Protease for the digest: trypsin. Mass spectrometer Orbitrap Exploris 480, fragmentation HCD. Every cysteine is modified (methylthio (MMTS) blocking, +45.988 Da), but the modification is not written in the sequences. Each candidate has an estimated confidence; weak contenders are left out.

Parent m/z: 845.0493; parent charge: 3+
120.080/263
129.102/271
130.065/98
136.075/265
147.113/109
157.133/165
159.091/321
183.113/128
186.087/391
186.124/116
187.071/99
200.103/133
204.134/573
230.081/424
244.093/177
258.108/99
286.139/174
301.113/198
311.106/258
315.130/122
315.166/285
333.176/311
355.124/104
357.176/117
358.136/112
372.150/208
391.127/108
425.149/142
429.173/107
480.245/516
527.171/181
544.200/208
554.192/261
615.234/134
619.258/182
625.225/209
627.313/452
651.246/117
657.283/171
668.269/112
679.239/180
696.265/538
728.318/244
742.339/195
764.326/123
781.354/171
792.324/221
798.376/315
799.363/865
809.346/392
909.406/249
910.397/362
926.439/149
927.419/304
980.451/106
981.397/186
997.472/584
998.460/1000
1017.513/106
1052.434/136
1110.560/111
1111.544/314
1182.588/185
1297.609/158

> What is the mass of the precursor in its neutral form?
Result 2532.126 Da; calc: (m/z − 1.00728) × 3.

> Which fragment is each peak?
{"immonium F": 120.080, "y1-H2O": 129.102, "immonium Y": 136.075, "y1": 147.113, "AN internal": 186.087, "y2-H2O": 186.124, "DA internal": 187.071, "AQ internal": 200.103, "y2": 204.134, "NE internal": 244.093, "ADA internal": 258.108, "LGD internal": 286.139, "DAN internal": 301.113, "b2": 311.106, "NEA internal": 315.130, "y3-H2O": 315.166, "y3": 333.176, "ALGD internal": 357.176, "GDAN internal": 358.136, "DANA internal": 372.150, "M[+15.9949]NE internal": 391.127, "b3": 425.149, "y4": 480.245, "b4": 554.192, "b5": 625.225, "y5": 627.313, "a6": 668.269, "b6-NH3": 679.239, "b6": 696.265, "y7-NH3": 781.354, "b7-NH3": 792.324, "y7": 798.376, "b7": 809.346, "y8-NH3": 909.406, "y8": 926.439, "y9-NH3": 980.451, "b9": 981.397, "y9": 997.472, "b10": 1052.434, "y10": 1110.560}

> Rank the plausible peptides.
YM[+15.9949]NEAALGDANADAIAQGNFFEGK - very strong, 99%

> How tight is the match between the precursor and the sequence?
+1.3 ppm, based on a calculated m/z of 845.0482.

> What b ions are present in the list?
b2, b3, b4, b5, b6, b7, b9 and b10.

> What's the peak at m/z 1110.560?
The peak at m/z 1110.560 belongs to y10, i.e. the last 10 residues (IAQGNFFEGK), charge 1+.

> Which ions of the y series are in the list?
y1, y2, y3, y4, y5, y7, y8, y9 and y10.